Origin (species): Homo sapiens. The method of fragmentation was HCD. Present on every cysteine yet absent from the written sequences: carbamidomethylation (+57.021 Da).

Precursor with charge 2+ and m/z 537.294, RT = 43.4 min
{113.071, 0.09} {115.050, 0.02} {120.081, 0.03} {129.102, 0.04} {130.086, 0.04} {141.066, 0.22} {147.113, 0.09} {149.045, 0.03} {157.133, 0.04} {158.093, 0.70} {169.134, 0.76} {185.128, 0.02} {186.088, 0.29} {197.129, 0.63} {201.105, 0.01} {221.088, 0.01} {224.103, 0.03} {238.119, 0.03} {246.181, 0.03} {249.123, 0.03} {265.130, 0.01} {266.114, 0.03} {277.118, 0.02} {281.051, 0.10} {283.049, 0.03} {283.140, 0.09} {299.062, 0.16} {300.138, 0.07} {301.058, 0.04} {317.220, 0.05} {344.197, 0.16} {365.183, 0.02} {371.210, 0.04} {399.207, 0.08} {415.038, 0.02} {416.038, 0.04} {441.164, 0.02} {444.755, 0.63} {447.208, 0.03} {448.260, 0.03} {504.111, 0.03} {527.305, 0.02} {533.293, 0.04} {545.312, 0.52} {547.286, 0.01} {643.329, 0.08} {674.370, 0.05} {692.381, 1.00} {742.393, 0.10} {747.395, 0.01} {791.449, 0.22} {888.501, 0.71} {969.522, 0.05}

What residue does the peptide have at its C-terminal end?
K = lysine.

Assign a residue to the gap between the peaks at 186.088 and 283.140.
The match is proline (P): gap 97.052, residue mass 97.053.

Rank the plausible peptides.
* NAPVFPMAVK [near certain, 99%]

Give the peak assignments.
120.081 = imm(F) | 129.102 = y1-H2O | 130.086 = y1-NH3 | 147.113 = y1 | 158.093 = a2 | 169.134 = int(PV-CO) | 186.088 = b2 | 197.129 = int(PV) | 246.181 = y2 | 265.130 = b3-H2O | 266.114 = b3-NH3 | 283.140 = b3 | 300.138 = int(PMA) | 317.220 = y3 | 344.197 = int(PVF) | 365.183 = b4-NH3 | 399.207 = int(PMAV) | 444.755 = y8²⁺ | 447.208 = int(FPMA) | 448.260 = y4 | 545.312 = y5 | 643.329 = int(PVFPMA) | 692.381 = y6 | 791.449 = y7 | 888.501 = y8